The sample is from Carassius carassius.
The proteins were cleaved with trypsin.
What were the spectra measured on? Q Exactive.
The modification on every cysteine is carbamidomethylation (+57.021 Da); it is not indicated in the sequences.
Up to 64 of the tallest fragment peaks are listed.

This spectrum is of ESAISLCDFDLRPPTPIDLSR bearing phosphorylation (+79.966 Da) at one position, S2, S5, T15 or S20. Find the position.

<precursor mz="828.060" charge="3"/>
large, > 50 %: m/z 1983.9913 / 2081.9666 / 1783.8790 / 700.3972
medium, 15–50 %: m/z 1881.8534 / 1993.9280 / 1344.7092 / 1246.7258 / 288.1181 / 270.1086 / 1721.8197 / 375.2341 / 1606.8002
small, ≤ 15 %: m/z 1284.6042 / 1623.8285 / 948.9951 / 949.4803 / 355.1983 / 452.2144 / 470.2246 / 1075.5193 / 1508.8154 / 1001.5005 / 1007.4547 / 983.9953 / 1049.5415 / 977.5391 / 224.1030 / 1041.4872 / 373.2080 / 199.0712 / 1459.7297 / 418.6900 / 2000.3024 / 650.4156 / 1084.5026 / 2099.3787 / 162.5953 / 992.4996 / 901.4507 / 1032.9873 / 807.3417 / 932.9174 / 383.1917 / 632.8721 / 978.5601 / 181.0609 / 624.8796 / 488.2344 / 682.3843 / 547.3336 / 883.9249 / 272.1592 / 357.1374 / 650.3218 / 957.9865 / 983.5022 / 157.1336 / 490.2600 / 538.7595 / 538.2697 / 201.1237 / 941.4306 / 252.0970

Agreement with y3 at 375.2341, y4 at 490.2600 and y6 at 700.3972 is found for T15 but not for S20. Checked against y11 at 1344.7092, y14 at 1721.8197 and y15 at 1881.8534: T15 fits, no fit for S5. T15 accounts for y11 at 1344.7092, y15 at 1881.8534 and y17 at 2081.9666, which S2 cannot do. The peptide is ESAISLCDFDLRPPT(+79.97)PIDLSR; the site is T15.

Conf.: confident, 99%
Matched peaks:
m/z 1983.9913: y17-H3PO4
m/z 2081.9666: y17
m/z 1783.8790: y15-H3PO4
m/z 700.3972: y6
m/z 1881.8534: y15
m/z 1344.7092: y11
m/z 1246.7258: y11-H3PO4
m/z 288.1181: b3
m/z 270.1086: b3-H2O
m/z 1721.8197: y14
m/z 375.2341: y3
m/z 1606.8002: y13
m/z 470.2246: b5-H2O
m/z 1075.5193: y9
m/z 1508.8154: y13-H3PO4
m/z 977.5391: y9-H3PO4
m/z 1041.4872: y17²⁺
m/z 199.0712: b2-H2O
m/z 1459.7297: y12
m/z 992.4996: y17-H3PO4²⁺
m/z 932.9174: y15-NH3²⁺
m/z 383.1917: b4-H2O
m/z 488.2344: b5
m/z 682.3843: y6-H2O
m/z 272.1592: SAI internal
m/z 490.2600: y4
m/z 201.1237: IS internal
m/z 941.4306: y15²⁺